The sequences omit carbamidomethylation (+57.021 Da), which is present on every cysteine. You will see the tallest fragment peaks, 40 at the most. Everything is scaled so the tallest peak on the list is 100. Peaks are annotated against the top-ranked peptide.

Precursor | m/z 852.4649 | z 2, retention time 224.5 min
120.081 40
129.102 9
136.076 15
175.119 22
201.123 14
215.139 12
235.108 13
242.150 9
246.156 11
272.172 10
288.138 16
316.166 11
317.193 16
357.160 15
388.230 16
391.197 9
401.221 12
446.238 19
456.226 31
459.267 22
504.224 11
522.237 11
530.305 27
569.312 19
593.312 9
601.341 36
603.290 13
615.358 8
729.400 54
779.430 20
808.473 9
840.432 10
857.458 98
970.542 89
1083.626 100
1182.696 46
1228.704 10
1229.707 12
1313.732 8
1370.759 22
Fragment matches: 1083.626 y11, 857.458 y9, 970.542 y10, 729.400 y8, 1182.696 y12, 120.081 imm(F), 601.341 y7, 530.305 y6, 1370.759 y14, 175.119 y1, 459.267 y5, 288.138 VGM internal, 388.230 y4, 317.193 y3, 603.290 b6-H2O, 235.108 b2, 401.221 GMVL internal, 522.237 b5, 246.156 y2, 316.166 b3-H2O, 504.224 b5-H2O, 840.432 y9-NH3, 391.197 b4, 242.150 LQ internal, 1313.732 y13
Putative peptide: FSVGMVLLQQAAAAAAR
Estimated probability: 99%
PTMs: none; Monoisotopic mass: 1702.9189 Da; Error: -2.1 ppm; Explained intensity: 77%; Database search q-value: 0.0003; Precursor neutral mass: 1702.915 Da; Residues whose order the peaks leave open: F1-S2

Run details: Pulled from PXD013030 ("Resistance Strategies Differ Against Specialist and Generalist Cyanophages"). Experimental condition: organism: Synechococcus; treatment: cyanophage infection. The sample was digested using trypsin. The peptide ions were fragmented by HCD; the mass spectrometer was Q Exactive.